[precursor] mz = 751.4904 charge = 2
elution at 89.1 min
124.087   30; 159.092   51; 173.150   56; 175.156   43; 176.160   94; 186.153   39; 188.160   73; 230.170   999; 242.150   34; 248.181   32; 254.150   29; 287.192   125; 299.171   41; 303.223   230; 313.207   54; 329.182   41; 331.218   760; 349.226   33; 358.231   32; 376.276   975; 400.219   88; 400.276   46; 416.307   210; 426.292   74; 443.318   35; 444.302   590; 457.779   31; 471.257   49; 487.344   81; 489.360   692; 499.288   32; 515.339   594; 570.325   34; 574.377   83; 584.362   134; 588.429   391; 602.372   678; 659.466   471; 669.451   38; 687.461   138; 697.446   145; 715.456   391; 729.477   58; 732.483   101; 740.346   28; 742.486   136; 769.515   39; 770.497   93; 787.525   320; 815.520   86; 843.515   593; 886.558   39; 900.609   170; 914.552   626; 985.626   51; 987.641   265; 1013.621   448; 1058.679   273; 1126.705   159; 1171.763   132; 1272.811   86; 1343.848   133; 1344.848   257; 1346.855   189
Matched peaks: 376.276 is y1 | 489.360 is y2 | 588.429 is y3 | 659.466 is y4 | 787.525 is y5 | 900.609 is y6 | 987.641 is y7 | 1058.679 is y8 | 1171.763 is y9 | 331.218 is b1 | 444.302 is b2 | 515.339 is b3 | 602.372 is b4 | 715.456 is b5 | 843.515 is b6 | 914.552 is b7 | 1013.621 is b8 | 1126.705 is b9 | 770.497 is y5-17 | 426.292 is b2-18 | 584.362 is b4-18 | 697.446 is b5-18 | 303.223 is a1 | 416.307 is a2 | 487.344 is a3 | 574.377 is a4 | 687.461 is a5 | 815.520 is a6 | 886.558 is a7 | 985.626 is a8 | 742.486 is parent-18(2+) | 242.150 is internal LQ | 299.171 is internal QAV | 329.182 is internal SLQ | 400.219 is internal ASLQ | 230.170 is cleaved tag
Candidate: (tmt)-TIASLQAVIK(tmt) (prob. 0.99)
Molecular formula: C63[13C]8H126N14[15N]2O18
Backbone bonds with an ion: 9 of 9
Residues the ladder does not order: none

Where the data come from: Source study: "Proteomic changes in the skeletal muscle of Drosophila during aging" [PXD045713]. The sample material stems from Drosophila melanogaster. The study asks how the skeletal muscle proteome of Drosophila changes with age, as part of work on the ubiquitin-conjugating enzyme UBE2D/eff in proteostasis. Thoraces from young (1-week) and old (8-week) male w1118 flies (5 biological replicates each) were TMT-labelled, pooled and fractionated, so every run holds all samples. The sample: run type: fraction series; strain: w1118; material: thorax (skeletal muscle), male; mixed conditions: age 1 week and 8 weeks; fraction: 11. Digestion of the proteins employed trypsin. Spectra were recorded on Orbitrap Fusion using HCD fragmentation.